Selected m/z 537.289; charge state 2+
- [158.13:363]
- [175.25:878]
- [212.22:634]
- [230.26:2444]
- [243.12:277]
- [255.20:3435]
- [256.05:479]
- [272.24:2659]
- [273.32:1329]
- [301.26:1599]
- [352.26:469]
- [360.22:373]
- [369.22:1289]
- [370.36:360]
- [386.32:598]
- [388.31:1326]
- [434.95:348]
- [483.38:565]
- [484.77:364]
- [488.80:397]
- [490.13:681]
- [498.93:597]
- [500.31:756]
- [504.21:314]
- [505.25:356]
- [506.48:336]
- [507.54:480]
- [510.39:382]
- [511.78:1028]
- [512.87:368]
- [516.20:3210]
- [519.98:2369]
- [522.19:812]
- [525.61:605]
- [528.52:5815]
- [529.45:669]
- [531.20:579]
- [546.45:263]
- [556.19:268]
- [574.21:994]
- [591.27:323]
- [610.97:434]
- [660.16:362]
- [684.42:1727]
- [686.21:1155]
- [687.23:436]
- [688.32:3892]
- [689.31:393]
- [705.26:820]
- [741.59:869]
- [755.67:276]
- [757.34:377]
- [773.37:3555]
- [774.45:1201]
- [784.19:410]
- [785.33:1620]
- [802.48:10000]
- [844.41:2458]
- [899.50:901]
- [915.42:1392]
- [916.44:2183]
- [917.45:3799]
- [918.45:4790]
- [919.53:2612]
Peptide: [TMT6plex]-ASWNNPR [99%]
Modifications: a TMT 6/10/11-plex tag on the N-terminus
Calculated mass: 1072.5617 Da
Intensity explained: 48%
Backbone bonds with an ion: 6 of 6
From protein: pyruvate, phosphate dikinase (PAPYR_9710, A0ABQ8UCJ7)
Location: 230-236
Species: Paratrimastix pyriformis
Observed mass: 1072.563 Da
Cleavage: one end was not made by the enzyme
Stretches of unproven order: none
Assigned peaks:
| m/z | ion |
|---|---|
| 158.13 | y1-NH3 |
| 175.25 | y1 |
| 255.20 | y2-NH3 |
| 272.24 | y2 |
| 301.26 | b1 |
| 360.22 | a2 |
| 369.22 | y3-NH3 |
| 386.32 | y3 |
| 388.31 | b2 |
| 500.31 | y4 |
| 528.52 | precursor-H2O++ |
| 546.45 | a3 |
| 574.21 | b3 |
| 688.32 | b4 |
| 689.31 | b4 isotope |
| 773.37 | y6 |
| 774.45 | y6 isotope |
| 785.33 | b5-NH3 |
| 802.48 | b5 |
| 899.50 | b6 |

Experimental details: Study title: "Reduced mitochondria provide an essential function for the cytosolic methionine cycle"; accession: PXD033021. The material is from Paratrimastix pyriformis. Conditions of this sample: material: cells; tmt channels: differential centrifugation subcellular fractions (LOPIT). The peptides result from digestion with trypsin. For these measurements the instrument was Orbitrap Fusion and fragmentation was done by CID. Fragment m/z values are accurate only to about 0.5.